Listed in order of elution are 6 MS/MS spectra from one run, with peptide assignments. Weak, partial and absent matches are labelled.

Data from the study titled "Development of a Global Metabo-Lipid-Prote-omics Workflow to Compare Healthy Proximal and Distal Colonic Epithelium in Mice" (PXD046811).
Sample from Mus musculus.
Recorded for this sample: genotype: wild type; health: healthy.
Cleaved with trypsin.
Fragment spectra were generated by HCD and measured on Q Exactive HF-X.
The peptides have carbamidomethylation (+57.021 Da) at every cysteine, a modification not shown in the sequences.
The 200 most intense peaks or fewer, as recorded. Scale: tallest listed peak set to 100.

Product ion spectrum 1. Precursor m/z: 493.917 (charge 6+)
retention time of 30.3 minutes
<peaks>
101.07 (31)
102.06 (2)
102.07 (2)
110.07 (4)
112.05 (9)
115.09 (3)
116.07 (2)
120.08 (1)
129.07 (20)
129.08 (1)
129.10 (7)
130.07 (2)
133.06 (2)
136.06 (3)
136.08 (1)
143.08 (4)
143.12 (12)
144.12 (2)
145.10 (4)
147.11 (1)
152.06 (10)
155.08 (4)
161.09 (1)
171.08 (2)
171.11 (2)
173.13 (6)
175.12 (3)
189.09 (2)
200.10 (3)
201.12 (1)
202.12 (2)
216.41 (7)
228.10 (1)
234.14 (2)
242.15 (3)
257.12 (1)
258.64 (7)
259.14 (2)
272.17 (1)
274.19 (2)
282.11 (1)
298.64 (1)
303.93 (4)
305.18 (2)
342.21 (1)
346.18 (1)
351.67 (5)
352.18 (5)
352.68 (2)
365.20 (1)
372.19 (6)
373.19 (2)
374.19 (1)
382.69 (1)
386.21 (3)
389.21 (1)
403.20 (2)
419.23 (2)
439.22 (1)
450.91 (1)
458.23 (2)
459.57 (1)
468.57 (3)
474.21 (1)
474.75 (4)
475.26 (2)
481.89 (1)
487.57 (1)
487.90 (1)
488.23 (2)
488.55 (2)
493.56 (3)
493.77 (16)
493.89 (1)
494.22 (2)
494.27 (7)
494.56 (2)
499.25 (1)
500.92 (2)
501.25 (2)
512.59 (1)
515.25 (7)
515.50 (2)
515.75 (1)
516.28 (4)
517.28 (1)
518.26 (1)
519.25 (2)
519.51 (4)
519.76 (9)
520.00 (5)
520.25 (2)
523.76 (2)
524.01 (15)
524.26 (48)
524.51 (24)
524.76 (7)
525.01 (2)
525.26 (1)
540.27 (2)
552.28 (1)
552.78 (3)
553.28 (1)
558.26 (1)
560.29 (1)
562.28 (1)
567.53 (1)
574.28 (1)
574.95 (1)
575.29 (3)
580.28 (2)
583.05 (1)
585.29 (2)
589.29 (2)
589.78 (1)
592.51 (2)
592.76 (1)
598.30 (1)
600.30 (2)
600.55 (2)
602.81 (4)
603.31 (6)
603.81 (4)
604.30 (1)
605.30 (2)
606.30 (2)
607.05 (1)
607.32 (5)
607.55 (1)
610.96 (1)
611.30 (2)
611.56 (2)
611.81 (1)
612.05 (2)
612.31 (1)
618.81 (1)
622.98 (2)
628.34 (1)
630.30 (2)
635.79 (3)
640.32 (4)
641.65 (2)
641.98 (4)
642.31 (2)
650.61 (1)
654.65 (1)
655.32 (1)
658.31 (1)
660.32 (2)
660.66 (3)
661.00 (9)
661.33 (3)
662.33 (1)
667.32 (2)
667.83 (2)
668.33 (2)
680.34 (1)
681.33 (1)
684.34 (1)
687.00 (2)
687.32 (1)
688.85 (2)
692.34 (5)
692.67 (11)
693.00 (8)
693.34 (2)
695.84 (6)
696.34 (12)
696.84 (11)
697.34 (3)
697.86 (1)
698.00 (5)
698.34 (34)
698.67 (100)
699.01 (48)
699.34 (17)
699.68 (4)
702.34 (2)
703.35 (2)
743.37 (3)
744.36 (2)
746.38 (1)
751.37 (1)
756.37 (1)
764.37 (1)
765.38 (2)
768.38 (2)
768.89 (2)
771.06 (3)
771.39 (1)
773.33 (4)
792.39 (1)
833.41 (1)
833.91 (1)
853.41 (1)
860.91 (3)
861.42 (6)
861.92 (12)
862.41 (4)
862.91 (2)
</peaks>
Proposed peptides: no peptide assigned

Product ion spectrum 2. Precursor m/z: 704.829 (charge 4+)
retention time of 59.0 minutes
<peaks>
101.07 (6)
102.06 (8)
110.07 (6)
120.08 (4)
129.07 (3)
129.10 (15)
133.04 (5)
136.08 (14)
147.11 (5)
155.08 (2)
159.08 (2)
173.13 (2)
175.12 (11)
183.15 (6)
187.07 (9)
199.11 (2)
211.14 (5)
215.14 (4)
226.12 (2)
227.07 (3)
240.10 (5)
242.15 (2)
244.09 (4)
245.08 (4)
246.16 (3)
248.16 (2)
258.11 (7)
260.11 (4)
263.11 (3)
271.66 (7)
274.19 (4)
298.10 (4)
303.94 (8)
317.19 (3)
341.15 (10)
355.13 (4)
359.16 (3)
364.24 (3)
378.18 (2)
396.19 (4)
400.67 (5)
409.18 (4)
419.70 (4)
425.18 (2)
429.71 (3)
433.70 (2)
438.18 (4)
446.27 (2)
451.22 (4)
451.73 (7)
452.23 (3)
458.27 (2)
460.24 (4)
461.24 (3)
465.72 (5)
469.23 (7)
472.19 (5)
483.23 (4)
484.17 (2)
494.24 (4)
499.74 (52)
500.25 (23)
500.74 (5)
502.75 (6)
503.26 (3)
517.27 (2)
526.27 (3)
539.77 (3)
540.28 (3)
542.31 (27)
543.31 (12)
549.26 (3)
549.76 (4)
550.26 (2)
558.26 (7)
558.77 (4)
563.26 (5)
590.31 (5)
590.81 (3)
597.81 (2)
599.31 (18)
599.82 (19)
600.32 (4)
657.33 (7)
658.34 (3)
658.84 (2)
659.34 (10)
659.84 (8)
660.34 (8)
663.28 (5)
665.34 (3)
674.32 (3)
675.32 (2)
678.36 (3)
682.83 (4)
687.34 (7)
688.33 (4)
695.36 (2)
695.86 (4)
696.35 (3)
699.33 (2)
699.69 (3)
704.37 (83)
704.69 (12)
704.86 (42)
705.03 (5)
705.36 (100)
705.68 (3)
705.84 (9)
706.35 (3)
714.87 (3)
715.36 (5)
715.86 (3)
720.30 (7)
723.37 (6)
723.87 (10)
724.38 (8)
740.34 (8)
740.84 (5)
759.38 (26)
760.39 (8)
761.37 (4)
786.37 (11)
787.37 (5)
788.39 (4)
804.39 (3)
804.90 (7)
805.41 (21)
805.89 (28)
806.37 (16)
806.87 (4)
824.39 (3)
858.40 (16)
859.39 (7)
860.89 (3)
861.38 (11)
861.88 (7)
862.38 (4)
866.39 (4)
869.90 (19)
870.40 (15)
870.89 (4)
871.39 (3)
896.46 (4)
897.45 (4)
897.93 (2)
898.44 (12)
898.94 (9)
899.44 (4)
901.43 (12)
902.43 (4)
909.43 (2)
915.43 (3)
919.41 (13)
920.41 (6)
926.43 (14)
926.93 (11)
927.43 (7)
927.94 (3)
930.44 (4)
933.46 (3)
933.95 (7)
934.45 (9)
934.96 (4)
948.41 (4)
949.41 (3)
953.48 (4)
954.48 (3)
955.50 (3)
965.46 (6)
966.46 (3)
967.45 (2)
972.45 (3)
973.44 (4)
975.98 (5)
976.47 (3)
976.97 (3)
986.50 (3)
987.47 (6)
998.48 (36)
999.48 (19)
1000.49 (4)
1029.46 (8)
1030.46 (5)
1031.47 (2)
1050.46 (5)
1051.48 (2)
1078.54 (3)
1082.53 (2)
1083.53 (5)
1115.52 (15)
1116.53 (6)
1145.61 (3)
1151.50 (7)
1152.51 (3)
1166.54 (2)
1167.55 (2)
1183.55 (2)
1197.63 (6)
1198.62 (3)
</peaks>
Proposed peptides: no reliable match

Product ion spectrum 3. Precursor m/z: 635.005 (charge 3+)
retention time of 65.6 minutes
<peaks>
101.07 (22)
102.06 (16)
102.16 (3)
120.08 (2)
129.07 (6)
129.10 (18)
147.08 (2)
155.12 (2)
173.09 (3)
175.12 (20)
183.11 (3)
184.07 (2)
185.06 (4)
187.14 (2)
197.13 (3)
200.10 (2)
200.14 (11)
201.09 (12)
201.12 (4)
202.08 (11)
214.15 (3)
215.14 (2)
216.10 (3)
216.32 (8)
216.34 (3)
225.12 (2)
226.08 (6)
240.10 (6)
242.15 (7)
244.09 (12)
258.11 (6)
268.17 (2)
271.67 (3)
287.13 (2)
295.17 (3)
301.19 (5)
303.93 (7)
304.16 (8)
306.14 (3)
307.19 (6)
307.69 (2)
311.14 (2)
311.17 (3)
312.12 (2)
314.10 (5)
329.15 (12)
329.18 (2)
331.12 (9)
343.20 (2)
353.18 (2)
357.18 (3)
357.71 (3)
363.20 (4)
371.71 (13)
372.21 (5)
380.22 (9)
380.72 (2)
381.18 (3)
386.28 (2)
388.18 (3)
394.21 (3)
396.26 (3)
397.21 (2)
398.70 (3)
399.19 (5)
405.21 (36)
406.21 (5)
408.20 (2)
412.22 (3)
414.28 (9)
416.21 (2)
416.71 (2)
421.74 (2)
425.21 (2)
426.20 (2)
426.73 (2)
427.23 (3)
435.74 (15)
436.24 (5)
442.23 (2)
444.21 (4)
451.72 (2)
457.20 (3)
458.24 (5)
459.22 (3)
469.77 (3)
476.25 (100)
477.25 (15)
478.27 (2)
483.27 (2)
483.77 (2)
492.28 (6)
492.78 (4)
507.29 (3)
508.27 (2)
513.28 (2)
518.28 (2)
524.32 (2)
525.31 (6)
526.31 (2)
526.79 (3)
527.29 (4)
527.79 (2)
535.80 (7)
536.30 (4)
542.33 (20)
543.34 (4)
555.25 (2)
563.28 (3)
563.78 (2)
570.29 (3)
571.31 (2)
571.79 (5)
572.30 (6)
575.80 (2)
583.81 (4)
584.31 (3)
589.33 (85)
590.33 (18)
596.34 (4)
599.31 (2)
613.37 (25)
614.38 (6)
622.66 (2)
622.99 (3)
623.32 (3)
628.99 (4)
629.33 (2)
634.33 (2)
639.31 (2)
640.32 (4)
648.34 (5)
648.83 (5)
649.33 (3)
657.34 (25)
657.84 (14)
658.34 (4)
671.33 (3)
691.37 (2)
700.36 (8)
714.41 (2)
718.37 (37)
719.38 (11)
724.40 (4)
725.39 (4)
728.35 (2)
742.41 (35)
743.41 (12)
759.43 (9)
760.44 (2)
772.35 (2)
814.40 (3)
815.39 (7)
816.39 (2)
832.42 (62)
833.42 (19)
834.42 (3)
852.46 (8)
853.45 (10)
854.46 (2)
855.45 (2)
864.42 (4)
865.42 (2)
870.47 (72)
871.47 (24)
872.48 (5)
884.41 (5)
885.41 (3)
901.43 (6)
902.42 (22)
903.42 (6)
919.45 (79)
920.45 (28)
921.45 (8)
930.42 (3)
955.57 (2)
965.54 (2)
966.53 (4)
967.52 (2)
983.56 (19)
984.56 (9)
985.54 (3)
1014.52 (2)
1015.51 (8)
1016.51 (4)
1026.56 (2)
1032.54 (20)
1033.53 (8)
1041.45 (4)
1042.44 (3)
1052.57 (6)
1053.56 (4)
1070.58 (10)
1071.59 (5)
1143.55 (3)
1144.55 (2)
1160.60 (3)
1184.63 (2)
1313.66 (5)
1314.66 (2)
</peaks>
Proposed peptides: no confident match

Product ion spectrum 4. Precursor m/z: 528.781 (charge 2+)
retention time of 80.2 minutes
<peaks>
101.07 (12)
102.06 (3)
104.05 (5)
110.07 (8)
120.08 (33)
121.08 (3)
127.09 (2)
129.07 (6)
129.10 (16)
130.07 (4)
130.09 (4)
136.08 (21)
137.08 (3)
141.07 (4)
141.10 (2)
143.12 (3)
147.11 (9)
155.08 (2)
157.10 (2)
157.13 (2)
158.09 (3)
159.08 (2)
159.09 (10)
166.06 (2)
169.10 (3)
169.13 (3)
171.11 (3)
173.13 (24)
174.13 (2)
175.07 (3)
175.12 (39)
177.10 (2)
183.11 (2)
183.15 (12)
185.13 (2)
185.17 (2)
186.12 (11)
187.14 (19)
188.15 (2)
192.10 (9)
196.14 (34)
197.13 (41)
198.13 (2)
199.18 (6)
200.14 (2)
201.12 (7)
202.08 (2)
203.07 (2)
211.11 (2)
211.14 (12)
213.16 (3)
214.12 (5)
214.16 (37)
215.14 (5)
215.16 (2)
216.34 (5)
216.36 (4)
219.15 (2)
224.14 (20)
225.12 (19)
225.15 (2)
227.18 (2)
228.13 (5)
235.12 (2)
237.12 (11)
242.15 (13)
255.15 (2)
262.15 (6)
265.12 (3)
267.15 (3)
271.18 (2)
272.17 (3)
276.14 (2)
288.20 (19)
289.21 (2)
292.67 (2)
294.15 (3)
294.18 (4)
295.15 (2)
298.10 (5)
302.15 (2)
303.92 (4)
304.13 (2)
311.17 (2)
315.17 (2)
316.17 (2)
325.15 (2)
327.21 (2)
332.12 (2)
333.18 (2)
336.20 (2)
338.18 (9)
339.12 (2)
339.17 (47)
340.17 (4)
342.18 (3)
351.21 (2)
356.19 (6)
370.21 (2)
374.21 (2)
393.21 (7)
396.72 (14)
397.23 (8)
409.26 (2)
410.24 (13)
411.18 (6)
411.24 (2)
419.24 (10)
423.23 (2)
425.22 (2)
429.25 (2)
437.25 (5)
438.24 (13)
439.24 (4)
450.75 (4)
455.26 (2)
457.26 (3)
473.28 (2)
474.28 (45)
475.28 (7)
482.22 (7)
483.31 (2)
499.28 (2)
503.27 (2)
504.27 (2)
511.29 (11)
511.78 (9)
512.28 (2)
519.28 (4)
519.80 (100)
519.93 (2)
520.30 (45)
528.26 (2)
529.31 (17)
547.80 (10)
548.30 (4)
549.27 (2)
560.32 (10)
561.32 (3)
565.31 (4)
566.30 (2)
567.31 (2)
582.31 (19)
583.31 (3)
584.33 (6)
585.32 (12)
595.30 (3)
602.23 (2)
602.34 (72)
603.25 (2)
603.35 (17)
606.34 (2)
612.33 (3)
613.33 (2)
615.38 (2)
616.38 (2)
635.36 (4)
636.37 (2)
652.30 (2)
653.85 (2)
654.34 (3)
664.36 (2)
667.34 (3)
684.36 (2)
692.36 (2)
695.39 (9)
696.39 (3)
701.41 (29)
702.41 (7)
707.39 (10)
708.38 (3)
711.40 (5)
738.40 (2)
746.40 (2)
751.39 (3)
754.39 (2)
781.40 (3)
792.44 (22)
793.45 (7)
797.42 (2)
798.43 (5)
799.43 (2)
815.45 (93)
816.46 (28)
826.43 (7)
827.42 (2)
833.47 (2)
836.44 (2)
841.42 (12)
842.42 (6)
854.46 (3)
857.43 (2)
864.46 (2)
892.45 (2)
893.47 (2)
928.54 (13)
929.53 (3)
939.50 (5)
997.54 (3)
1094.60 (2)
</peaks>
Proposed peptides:
1. YTPLYPFR, probability 0.75
2. something else, probability 0.25
What each peak is:
- 120.08: immonium F
- 121.08: immonium F iso1
- 136.08: immonium Y
- 137.08: immonium Y iso1
- 158.09: y1-17
- 175.12: y1
- 237.12: a2
- 265.12: b2
- 396.72: y6(2+)
- 397.23: y6(2+) iso1
- 419.24: y3
- 582.31: y4
- 583.31: y4 iso1
- 695.39: y5
- 696.39: y5 iso1
- 792.44: y6
- 793.45: y6 iso1
Probable second peptide in the scan: QLNVQWLR (2+), giving b2 242.15, y2 288.20, b3 356.19, y3 474.28, y4 602.34, y5 701.41, y6 815.45, y7 928.54

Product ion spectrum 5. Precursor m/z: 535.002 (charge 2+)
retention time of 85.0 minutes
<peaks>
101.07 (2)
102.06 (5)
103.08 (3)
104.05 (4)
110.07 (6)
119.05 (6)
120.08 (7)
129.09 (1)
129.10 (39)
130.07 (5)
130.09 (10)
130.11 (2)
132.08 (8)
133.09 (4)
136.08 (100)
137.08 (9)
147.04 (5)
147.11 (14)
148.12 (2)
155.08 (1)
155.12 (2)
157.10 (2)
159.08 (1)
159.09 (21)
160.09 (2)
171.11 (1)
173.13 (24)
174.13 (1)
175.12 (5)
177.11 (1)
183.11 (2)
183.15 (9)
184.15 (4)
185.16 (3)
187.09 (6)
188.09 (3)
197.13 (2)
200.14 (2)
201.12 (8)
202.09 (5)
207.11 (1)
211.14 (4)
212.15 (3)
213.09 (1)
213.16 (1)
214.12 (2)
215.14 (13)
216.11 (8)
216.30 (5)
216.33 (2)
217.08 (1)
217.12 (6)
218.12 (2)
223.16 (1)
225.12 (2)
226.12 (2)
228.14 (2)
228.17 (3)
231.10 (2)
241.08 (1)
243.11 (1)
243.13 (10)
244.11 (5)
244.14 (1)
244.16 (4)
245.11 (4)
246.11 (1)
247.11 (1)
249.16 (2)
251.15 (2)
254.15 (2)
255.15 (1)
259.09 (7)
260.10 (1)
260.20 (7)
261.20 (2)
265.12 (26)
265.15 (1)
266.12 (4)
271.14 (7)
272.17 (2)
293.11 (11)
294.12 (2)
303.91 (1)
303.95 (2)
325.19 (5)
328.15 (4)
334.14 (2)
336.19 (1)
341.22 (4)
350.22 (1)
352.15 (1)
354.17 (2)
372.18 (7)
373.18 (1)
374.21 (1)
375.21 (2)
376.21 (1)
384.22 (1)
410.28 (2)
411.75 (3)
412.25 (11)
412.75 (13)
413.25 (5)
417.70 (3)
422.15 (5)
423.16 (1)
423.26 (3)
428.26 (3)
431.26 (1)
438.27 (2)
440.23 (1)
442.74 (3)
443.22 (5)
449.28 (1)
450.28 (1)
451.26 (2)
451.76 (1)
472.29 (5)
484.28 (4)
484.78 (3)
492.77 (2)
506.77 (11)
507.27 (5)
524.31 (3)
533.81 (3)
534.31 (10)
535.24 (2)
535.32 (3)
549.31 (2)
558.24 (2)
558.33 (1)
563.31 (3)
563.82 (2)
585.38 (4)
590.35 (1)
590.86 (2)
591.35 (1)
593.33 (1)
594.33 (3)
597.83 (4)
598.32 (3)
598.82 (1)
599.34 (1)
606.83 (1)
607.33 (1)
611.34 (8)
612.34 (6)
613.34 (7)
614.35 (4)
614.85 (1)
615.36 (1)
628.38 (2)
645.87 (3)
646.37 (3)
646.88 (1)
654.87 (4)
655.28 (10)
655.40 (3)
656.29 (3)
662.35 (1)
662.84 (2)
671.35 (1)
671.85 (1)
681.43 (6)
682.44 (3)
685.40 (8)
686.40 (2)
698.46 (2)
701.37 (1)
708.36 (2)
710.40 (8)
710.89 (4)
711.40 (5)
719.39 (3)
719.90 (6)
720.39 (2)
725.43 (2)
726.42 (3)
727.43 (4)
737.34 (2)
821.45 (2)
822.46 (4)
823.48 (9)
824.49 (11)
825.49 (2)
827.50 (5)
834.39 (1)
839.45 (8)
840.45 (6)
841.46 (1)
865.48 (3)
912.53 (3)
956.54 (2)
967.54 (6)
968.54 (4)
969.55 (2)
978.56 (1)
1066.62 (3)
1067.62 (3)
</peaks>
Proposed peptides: unknown

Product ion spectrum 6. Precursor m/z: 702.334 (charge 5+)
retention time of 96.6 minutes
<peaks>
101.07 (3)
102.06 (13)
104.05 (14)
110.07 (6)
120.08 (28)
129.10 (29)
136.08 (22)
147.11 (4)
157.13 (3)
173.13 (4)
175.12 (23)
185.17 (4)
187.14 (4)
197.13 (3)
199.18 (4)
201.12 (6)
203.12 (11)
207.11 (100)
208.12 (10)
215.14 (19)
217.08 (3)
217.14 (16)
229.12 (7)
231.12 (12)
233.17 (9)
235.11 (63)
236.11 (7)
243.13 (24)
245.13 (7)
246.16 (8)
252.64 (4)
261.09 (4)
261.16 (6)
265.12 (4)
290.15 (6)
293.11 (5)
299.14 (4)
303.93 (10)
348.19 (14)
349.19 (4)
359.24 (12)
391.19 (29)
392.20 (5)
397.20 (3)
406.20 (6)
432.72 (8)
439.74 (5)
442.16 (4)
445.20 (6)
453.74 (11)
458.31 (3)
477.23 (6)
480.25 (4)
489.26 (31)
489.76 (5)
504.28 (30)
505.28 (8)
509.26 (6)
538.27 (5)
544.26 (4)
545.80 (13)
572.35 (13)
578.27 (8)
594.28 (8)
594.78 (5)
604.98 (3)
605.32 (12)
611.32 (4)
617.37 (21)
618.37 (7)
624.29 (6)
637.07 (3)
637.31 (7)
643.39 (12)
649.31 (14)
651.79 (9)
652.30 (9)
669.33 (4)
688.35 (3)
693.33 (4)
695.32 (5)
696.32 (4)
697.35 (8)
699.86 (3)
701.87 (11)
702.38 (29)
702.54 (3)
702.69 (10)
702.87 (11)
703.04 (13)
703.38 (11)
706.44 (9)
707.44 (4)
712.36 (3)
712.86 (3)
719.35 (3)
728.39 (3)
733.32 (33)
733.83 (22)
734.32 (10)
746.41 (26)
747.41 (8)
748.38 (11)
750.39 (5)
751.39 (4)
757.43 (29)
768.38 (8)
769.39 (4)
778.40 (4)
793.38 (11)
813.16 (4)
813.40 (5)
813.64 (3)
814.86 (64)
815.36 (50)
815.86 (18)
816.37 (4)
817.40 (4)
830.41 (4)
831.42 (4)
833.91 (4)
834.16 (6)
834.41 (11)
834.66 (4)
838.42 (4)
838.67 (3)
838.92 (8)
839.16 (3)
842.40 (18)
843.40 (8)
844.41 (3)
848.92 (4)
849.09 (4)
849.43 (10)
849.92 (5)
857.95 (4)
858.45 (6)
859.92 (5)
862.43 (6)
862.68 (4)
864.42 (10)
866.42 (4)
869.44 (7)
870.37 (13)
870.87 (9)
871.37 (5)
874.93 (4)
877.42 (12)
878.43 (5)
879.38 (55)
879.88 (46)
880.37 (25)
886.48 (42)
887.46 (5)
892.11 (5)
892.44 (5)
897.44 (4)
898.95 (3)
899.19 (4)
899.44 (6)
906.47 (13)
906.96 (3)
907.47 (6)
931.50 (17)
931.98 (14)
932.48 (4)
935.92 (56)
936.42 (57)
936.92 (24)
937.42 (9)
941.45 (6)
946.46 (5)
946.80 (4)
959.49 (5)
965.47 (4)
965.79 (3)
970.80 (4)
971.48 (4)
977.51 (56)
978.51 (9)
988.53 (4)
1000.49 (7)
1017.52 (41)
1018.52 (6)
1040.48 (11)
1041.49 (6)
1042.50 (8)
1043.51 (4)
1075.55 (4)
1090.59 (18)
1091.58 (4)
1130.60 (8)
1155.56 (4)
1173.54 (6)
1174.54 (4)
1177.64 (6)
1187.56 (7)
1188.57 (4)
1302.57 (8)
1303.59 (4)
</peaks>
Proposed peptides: none found